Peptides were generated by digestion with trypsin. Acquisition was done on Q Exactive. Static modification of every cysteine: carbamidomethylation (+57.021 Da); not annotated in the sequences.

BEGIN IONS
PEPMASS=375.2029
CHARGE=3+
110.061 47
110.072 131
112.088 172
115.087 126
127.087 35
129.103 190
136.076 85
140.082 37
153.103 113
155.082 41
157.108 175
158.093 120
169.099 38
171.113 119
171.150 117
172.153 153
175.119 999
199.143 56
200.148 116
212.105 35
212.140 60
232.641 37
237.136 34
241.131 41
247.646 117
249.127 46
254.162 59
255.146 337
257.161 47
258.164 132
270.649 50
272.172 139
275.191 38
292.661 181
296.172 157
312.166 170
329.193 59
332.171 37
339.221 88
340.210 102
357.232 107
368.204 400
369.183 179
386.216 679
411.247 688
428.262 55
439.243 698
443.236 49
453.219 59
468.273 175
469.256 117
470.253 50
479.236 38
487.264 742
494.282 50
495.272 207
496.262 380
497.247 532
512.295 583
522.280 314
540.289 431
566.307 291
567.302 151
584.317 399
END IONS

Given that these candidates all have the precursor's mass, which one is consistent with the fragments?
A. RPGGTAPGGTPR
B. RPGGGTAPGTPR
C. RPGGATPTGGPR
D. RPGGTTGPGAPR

(C)

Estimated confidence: confident
Fragment assignments:
112.088 immonium R-17
127.087 int PG-28
155.082 int PG
157.108 y1-18
158.093 y1-17
175.119 y1
212.105 int PGG
237.136 b2-17
254.162 b2
255.146 y2-17
270.649 b6^2
272.172 y2
292.661 y6^2
312.166 y3-17
329.193 y3
340.210 a4
368.204 b4
386.216 y4
411.247 a5
439.243 b5
469.256 y5-18
487.264 y5
512.295 a6
522.280 b6-18
540.289 b6
566.307 y6-18
584.317 y6